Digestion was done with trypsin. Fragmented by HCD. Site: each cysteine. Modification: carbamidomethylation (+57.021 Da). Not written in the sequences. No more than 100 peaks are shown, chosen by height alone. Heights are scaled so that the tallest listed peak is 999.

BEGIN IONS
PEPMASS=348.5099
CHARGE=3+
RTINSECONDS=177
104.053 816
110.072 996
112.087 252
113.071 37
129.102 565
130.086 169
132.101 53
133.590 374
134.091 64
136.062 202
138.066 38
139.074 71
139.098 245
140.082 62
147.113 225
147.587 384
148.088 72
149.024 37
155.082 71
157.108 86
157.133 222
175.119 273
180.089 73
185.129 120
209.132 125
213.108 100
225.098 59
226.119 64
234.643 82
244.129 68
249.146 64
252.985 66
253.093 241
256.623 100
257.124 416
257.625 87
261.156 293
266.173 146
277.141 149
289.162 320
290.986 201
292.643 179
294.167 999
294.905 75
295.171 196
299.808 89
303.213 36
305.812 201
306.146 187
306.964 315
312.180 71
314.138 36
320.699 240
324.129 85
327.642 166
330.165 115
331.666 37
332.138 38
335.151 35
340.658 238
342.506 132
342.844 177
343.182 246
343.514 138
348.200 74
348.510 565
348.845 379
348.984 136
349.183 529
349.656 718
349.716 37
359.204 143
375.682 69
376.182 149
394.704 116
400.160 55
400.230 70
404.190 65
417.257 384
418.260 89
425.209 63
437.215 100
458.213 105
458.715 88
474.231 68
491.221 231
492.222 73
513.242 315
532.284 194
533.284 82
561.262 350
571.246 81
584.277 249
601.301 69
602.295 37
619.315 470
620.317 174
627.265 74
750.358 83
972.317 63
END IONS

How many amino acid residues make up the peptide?
8 residues.

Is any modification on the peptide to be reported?
The answer is no.

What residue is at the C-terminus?
The residue is lysine (K).

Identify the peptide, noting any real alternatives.
RHMSDNRK [near certain]

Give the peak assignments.
104.053 [Imm-M], 110.072 [Imm-H], 112.087 [Imm-R-NH3], 129.102 [y(1)-H2O], 130.086 [y(1)-NH3], 139.074 [b(2)-NH3 2+], 147.113 [y(1)], 147.587 [b(2) 2+], 148.088 [b(2) 2+ isotope], 209.132 [y(3) 2+], 213.108 [b(3) 2+], 256.623 [b(4) 2+], 266.173 [a(2)], 277.141 [b(2)-NH3], 294.167 [b(2)], 295.171 [b(2) isotope], 303.213 [y(2)], 314.138 [b(5) 2+], 342.506 [parent-H2O 3+], 348.510 [parent 3+], 348.845 [parent 3+ isotope], 375.682 [y(6) 2+], 400.230 [y(3)-NH3], 417.257 [y(3)], 418.260 [y(3) isotope], 425.209 [b(3)], 532.284 [y(4)], 533.284 [y(4) isotope], 601.301 [y(5)-H2O], 619.315 [y(5)], 620.317 [y(5) isotope], 627.265 [b(5)], 750.358 [y(6)]

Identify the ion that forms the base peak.
Peak at m/z 294.167, assigned b(2): the first 2 residues (RH), charge 1+.

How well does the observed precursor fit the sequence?
A theoretical m/z of 348.5103 puts the error at -1.1 ppm.